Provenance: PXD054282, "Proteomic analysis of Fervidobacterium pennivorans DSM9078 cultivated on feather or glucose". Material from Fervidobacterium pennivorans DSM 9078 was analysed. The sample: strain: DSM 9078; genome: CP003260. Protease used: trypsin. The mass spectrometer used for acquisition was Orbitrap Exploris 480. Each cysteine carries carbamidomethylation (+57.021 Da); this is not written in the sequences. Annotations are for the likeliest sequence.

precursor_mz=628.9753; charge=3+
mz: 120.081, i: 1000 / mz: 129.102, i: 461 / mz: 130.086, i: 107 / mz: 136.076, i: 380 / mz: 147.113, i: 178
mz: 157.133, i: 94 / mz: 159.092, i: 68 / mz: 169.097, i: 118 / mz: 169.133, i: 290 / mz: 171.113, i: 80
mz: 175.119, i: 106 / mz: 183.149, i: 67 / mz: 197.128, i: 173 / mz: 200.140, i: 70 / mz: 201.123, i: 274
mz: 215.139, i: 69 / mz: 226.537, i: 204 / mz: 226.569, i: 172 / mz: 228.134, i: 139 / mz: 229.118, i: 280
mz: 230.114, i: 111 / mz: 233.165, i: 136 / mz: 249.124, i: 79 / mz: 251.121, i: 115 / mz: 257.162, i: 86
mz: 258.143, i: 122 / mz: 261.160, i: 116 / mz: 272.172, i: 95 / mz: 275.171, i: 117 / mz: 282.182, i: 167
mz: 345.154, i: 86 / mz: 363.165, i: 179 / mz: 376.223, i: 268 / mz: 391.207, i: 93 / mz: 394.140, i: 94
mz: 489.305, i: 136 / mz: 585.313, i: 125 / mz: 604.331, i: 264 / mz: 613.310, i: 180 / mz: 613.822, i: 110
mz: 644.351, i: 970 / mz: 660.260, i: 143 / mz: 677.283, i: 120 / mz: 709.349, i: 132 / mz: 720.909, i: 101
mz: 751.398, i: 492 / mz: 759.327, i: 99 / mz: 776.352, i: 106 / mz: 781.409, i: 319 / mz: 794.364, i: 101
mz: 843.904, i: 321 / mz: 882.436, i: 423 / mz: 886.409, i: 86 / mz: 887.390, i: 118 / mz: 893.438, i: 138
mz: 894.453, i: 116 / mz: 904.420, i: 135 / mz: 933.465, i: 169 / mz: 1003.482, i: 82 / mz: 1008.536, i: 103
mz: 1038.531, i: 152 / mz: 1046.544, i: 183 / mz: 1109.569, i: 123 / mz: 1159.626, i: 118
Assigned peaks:
120.081 → immonium F
129.102 → y1-H2O
130.086 → y1-NH3
136.076 → immonium Y
147.113 → y1
171.113 → b2
228.134 → internal GVA
257.162 → y2-H2O
258.143 → a3
275.171 → y2
376.223 → y3
489.305 → y4
604.331 → y5
660.260 → b7-NH3
677.283 → b7
751.398 → y6
759.327 → b8-NH3
776.352 → b8
882.436 → y7
886.409 → y17^2
887.390 → b10-NH3
904.420 → b10
1003.482 → b11
1038.531 → y9
1109.569 → y10
Best candidate: LGDGNYGVAGVMFDITQK
Reliability: secure
Modifications: none
Precursor mass error: -2.5 ppm
Bonds covered: 13 of 17
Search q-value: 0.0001
From protein: PAS domain S-box (Ferpe_1899, H9UEK5)
Residues: 93-110
Order not shown by the fragments: D3-G7